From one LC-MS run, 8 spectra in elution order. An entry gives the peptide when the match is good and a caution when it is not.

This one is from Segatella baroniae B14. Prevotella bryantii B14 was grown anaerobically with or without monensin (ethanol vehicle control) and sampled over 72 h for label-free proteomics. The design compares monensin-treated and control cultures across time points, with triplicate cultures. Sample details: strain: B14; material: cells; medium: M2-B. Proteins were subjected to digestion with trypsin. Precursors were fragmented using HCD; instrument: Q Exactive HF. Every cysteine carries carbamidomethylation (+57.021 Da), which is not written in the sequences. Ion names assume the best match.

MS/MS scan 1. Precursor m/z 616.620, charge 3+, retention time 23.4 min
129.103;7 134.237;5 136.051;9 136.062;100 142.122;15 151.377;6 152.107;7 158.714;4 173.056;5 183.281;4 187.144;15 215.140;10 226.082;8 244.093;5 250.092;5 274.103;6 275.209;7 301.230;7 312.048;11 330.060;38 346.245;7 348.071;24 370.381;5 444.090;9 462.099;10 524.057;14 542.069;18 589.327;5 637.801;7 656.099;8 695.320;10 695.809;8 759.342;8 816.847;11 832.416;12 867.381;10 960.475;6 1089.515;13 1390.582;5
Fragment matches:
187.144 a2+
1089.515 y9+
832.416 y7+
816.847 y15++
867.381 y16++
695.320 y12++
215.140 b2+
759.342 y14++
346.245 y3+
129.103 y1-H2O+
637.801 y11++
275.209 y2+
274.103 int. TDG
960.475 y8+
589.327 y5+
244.093 int. DGA
Plausible peptides:
#1 LTDGAN[Deamidated]GQEQNENEAKK picked at isotope +1 [90%]
Elemental formula: C73H119N23O33
Matched intensity: 30%
Measured neutral mass: 1846.838 Da (M+1 peak)

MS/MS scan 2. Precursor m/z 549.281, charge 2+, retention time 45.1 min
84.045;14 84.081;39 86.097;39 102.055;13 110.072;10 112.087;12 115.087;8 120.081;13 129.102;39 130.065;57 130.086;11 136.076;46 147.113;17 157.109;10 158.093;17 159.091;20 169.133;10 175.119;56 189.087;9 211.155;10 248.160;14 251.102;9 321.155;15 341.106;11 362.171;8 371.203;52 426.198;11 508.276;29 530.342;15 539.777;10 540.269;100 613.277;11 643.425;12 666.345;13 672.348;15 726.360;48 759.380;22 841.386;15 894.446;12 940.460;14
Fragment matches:
540.269 p-NH3++
175.119 y1+
371.203 b3+
726.360 y6+
136.076 Y immonium
86.097 L/I immonium
759.380 b7+
158.093 y1-NH3+
841.386 y7+
672.348 b6+
321.155 y2-NH3+
940.460 y8+
112.087 R-NH3 immonium
613.277 y5+
539.777 p-H2O++
157.109 y1-H2O+
251.102 int. SY
Plausible peptides:
#1 RVDLGMSYR picked at isotope +1 [99%]
Elemental formula: C46H77N15O14S
Matched intensity: 55%
Measured neutral mass: 1096.547 Da (M+1 peak)

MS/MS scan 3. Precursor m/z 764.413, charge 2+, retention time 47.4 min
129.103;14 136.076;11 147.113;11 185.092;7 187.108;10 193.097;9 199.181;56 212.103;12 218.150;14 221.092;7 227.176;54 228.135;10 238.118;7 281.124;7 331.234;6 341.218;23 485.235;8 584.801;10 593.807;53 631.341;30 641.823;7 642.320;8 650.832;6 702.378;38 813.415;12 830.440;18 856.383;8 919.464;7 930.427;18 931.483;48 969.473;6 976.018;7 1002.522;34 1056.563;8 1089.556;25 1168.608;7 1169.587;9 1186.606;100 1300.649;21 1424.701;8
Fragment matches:
1186.606 y12+
199.181 a2+
227.176 b2+
593.807 y12++
931.483 y9+
702.378 y7+
1002.522 y10+
631.341 y6+
1089.556 y11+
341.218 b3+
1300.649 y13+
830.440 y8+
218.150 y2+
129.103 y1-H2O+
813.415 y8-NH3+
212.103 int. NP
147.113 y1+
584.801 y12-H2O++
228.135 int. LN
1169.587 y12-NH3+
485.235 int. PSATQ
642.320 y13-NH3++
641.823 y13-H2O++
185.092 int. PS
331.234 y3+
650.832 y13++
Plausible peptides:
#1 ILNPSATQAGNEIAK picked at isotope +1 [99%]
Elemental formula: C65H111N19O23
Matched intensity: 84%
Measured neutral mass: 1526.811 Da (M+1 peak)

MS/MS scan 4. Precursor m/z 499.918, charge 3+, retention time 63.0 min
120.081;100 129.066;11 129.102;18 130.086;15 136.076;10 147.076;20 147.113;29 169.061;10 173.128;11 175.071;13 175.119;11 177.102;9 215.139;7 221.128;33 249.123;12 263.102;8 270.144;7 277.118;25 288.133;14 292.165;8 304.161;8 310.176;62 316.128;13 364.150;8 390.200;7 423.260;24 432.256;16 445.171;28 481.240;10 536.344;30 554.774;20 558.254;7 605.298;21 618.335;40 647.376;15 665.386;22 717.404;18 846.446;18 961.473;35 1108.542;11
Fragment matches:
120.081 F immonium
618.335 y4+
961.473 y7+
221.128 int. TF-CO
605.298 y9++
147.076 a2+
554.774 y8++
846.446 y6+
717.404 y5+
432.256 y3+
175.071 b2+
249.123 int. TF
1108.542 y8+
175.119 y1+
481.240 y7++
304.161 y2+
364.150 int. TFD
263.102 int. FD
215.139 int. LT
270.144 b3-H2O+
Plausible peptides:
#1 SSLTFDEVWKER picked at isotope +1 [99%]
Elemental formula: C67H101N17O22
Matched intensity: 53%
Measured neutral mass: 1496.732 Da (M+1 peak)

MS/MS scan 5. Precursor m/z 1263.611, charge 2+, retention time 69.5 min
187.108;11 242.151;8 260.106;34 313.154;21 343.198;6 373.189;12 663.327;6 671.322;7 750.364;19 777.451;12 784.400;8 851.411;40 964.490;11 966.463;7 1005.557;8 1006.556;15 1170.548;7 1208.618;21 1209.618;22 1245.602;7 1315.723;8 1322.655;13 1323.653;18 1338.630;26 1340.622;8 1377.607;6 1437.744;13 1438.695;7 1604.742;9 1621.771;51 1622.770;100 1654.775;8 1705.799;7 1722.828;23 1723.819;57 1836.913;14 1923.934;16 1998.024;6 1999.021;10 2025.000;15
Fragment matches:
1622.770 y15+
1723.819 y16+
851.411 y8+
260.106 b2+
1209.618 y11+ M+1
1208.618 y11+
750.364 y7+
1323.653 y12+
1923.934 y18+
2025.000 y19+
1836.913 y17+
373.189 b3+
964.490 y9+
1604.742 y15-H2O+
242.151 int. QI
784.400 b7-H2O+
1438.695 y13+
671.322 b6-H2O+
1705.799 y16-H2O+
343.198 y3-H2O+
663.327 y6+
Plausible peptides:
#1 MQIQTSITPSDN[Deamidated]PFITSTNSDVK picked at isotope +1 [75%]
#2 MQIQTSITPSDNPFITSTNSDVK picked at isotope +2 [15%]
The 1 Da shift has two readings: isotope or deamidation.
Measured neutral mass: 2525.207 Da (M+1 peak)

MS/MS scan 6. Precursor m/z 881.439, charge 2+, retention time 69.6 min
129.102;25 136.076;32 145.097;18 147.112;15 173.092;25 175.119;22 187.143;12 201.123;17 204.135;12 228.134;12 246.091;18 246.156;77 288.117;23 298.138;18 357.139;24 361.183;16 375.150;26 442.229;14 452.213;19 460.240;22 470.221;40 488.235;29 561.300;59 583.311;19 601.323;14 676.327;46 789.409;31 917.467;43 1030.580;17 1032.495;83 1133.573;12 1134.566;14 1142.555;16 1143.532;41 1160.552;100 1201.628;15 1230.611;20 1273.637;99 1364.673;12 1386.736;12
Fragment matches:
1160.552 y10+
1273.637 y11+
1032.495 y9+
246.156 y2+
561.300 y5+
676.327 y6+
917.467 y8+
1143.532 y10-NH3+
470.221 b5-H2O+
789.409 y7+
488.235 b5+
375.150 b4+
173.092 b2+
357.139 b4-H2O+
288.117 b3+
460.240 a5+
175.119 y1+
583.311 b6-H2O+
145.097 a2+
201.123 int. SL
361.183 y3+
601.323 b6+
Plausible peptides:
#1 TADSLLQDQIDSLDAR picked at isotope +1 [99%]
Elemental formula: C72H121N21O30
Matched intensity: 75%
Measured neutral mass: 1760.863 Da (M+1 peak)

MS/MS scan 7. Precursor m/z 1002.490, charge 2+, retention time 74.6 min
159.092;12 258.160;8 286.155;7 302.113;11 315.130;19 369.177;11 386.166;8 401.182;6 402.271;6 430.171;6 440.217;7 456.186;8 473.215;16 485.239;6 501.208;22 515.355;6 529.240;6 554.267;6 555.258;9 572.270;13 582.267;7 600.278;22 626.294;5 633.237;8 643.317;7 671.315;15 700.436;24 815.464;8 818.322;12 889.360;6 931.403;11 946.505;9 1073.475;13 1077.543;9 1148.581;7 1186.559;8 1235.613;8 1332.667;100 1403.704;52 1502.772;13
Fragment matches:
1332.667 y13+
1403.704 y14+
700.436 y7+
600.278 b6+
501.208 b5+
315.130 b4+
473.215 a5+
671.315 b7+
1502.772 y15+
159.092 W immonium
302.113 int. DW
1077.543 y10+
946.505 y9+
258.160 int. WV-CO
633.237 int. PSAMMD
815.464 y8+
1235.613 y12+
643.317 a7+
286.155 int. WV
582.267 b6-H2O+
1148.581 y11+
402.271 y4+
515.355 y5+
401.182 int. DWV
430.171 int. GADW
Plausible peptides:
#1 AGADWVAPSAMMDGQIAAIK picked at isotope +1 [99%]
Elemental formula: C87H139N23O27S2
Matched intensity: 76%
Measured neutral mass: 2002.965 Da (M+1 peak)

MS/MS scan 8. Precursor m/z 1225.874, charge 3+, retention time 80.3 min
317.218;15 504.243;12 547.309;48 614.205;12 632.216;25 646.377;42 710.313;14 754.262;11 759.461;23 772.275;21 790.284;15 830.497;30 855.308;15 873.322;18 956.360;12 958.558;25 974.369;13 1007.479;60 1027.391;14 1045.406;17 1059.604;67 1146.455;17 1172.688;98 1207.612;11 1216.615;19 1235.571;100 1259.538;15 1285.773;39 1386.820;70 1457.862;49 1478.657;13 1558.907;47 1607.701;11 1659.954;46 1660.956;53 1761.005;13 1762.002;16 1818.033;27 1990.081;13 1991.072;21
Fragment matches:
1235.571 y10+
1007.479 y8+
710.313 y5+
1478.657 y12+
504.243 y8++
1607.701 y13+
Plausible peptides:
#1 EMTPNTTFYNQYVSNYLENEPMPSIEDQYR picked at isotope +2 [45%]
#2 EMTPNTTFYN[Deamidated]QYVSNYLENEPMPSIEDQYR picked at isotope +1 [5%]
#3 EMTPNTTFYNQYVSN[Deamidated]YLENEPMPSIEDQYR picked at isotope +1 [5%]
#4 another sequence or form [45%]
The 1 Da shift has two readings: isotope or deamidation.
Measured neutral mass: 3674.600 Da (M+2 peak)